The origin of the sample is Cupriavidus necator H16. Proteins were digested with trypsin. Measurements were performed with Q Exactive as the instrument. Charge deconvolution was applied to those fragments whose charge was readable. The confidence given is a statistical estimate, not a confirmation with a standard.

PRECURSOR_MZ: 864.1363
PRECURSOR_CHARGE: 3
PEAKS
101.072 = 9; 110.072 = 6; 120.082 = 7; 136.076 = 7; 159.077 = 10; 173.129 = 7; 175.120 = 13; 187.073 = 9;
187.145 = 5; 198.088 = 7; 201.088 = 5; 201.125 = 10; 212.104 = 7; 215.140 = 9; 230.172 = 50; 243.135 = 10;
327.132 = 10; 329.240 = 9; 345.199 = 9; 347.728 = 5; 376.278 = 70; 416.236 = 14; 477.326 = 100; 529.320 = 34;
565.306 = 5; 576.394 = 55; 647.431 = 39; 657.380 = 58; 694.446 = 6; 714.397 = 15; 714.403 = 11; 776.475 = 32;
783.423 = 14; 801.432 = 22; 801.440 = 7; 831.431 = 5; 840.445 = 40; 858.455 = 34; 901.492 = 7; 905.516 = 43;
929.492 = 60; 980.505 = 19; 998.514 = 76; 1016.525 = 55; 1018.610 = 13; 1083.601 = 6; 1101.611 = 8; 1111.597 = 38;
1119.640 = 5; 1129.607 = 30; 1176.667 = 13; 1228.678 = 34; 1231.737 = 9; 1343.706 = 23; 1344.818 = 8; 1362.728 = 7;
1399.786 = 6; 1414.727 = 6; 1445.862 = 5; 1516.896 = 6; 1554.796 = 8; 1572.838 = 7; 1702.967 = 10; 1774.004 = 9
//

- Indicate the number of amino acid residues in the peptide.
  The peptide is 22 residues long.

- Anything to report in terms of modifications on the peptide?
  Affirmative: a TMT 6/10/11-plex tag on the N-terminus and a TMT 6/10/11-plex tag on K22.

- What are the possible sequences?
  [+229.1629]-DALQGSGASLVDAGTLEEAVTK[+229.1629]
Match confidence: 99%

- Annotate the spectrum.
  - 376.28: y1 +K[+229.1629]
- 477.33: y2 +T
- 576.39: y3 +V
- 647.43: y4 +A
- 776.48: y5 +E
- 905.52: y6 +E
- 1018.61: y7 +L
- 1119.64: y8 +T
- 1176.67: y9 +G
- 1362.73: y11 +DA
- 345.20: b1 +[+229.1629]-D
- 416.24: b2 +A
- 529.32: b3 +L
- 657.38: b4 +Q
- 714.40: b5 +G
- 801.43: b6 +S
- 858.46: b7 +G
- 929.49: b8 +A
- 1016.53: b9 +S
- 1129.61: b10 +L
- 1228.68: b11 +V
- 1343.71: b12 +D
- 783.42: b6-H2O
- 840.45: b7-H2O
- 998.51: b9-H2O
- 1111.60: b10-H2O
- 1554.80: b15-H2O
- 901.49: a8
- 1101.61: a10
- 159.08: internal AS
- 173.13: internal SL-CO
- 187.07: internal DA
- 187.15: internal TL-CO
- 201.09: internal EA
- 201.13: internal SL
- 215.14: internal TL
- 243.14: internal LE
- 101.07: immonium Q
- 230.17: tag ion

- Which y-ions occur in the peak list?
  y1, y2, y3, y4, y5, y6, y7, y8, y9 and y11.

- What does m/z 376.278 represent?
  That's y1 at m/z 376.278, in other words the last residue (K), charge 1+.